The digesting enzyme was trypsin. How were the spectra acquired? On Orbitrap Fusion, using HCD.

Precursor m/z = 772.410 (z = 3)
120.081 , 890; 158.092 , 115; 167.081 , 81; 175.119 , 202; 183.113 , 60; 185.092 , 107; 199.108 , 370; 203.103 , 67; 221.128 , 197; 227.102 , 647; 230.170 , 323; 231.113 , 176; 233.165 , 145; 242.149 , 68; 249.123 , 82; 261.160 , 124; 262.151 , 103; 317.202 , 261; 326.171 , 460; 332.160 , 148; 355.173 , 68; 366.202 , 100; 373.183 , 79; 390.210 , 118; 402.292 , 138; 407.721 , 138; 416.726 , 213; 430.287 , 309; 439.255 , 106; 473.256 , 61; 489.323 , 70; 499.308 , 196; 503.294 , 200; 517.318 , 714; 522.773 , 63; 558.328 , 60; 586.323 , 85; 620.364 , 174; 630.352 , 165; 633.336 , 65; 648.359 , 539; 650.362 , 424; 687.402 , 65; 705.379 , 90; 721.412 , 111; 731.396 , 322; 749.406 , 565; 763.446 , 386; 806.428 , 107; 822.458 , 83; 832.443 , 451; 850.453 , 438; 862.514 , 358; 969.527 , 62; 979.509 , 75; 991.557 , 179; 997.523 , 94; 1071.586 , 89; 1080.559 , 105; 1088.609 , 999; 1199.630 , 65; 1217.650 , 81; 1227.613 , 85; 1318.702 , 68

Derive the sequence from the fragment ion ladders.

The 3+ precursor ion, m/z 772.410, has neutral mass 2314.208 Da.

y-ion series, C-terminus onward, starting at 19.018 (water plus a proton):
y1 175.119: +156.101 = R
y2 262.151: +87.032 = S
y3 390.210: +128.059 = Q
y4 503.294: +113.084 = L/I
y5 650.362: +147.068 = F
y6 763.446: +113.084 = L/I
y7 862.514: +99.068 = V
y8 991.557: +129.043 = E
y9 1088.609: +97.052 = P
y10 1217.650: +129.041 = E
y11 1318.702: +101.052 = T
Delta (MH+ - last y): 996.51 = an unresolved gap

Starting from a proton (1.007), the b series reads from the N-terminus:
b1 317.202: +316.195 = S with the terminal +229.16
b2 430.287: +113.085 = L/I
b3 517.318: +87.031 = S
b4 648.359: +131.041 = M
b5 749.406: +101.047 = T
b6 850.453: +101.047 = T
b7 997.523: +147.070 = F
b9 1227.613: +230.090 = a gap (could be E + T, or M + V, in either order)

It matches (tmt)-SISMTTFTEPEVLFLQSR, which is 2314.208 Da by calculation. The ladders do not distinguish L from I.

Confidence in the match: 0.99
Peaks accounted for:
* 120.08 = imm F
* 158.09 = y1-NH3
* 175.12 = y1
* 185.09 = int TT-H2O
* 199.11 = int EP-CO
* 203.10 = int TT
* 221.13 = int TF-CO
* 227.10 = int EP
* 230.17 = tag ion
* 231.11 = int TF-H2O
* 233.17 = int LF-CO
* 242.15 = int LQ
* 249.12 = int TF
* 261.16 = int LF
* 262.15 = y2
* 317.20 = b1
* 326.17 = int PEV
* 373.18 = y3-NH3
* 390.21 = y3
* 402.29 = a2
* 430.29 = b2
* 439.26 = int PEVL
* 489.32 = a3
* 499.31 = b3-H2O
* 503.29 = y4
* 517.32 = b3
* 586.32 = int PEVLF
* 620.36 = a4
* 630.35 = b4-H2O
* 633.34 = y5-NH3
* 648.36 = b4
* 650.36 = y5
* 721.41 = a5
* 731.40 = b5-H2O
* 749.41 = b5
* 763.45 = y6
* 822.46 = a6
* 832.44 = b6-H2O
* 850.45 = b6
* 862.51 = y7
* 969.53 = a7
* 979.51 = b7-H2O
* 991.56 = y8
* 997.52 = b7
* 1071.59 = y9-NH3
* 1080.56 = b8-H2O
* 1088.61 = y9
* 1217.65 = y10
* 1227.61 = b9
* 1318.70 = y11